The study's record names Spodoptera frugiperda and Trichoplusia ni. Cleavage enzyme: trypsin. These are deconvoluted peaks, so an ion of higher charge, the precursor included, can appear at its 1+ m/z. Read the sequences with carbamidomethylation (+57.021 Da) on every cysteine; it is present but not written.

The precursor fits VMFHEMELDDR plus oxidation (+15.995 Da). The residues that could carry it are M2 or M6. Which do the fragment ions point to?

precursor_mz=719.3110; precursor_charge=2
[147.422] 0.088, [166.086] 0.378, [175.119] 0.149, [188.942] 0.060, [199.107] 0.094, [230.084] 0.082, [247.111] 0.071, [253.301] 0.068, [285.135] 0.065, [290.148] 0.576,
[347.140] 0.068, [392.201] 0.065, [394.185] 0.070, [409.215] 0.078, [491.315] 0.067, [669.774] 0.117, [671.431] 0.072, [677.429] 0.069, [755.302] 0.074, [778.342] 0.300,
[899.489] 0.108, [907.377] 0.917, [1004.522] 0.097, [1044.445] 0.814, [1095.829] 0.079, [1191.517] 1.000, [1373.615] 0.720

Modified at M2: VM(+15.99)FHEMELDDR. The ion evidence from y7 at 907.377, y8 at 1044.445 and y9 at 1191.517 matches a modified M2 and not a modification on M6.

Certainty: firm, 99%
Ion assignments: 175.119 [y1], 247.111 [b2], 285.135 [FH internal], 290.148 [y2], 394.185 [b3], 669.774 [y10++], 778.342 [y6], 907.377 [y7], 1044.445 [y8], 1191.517 [y9]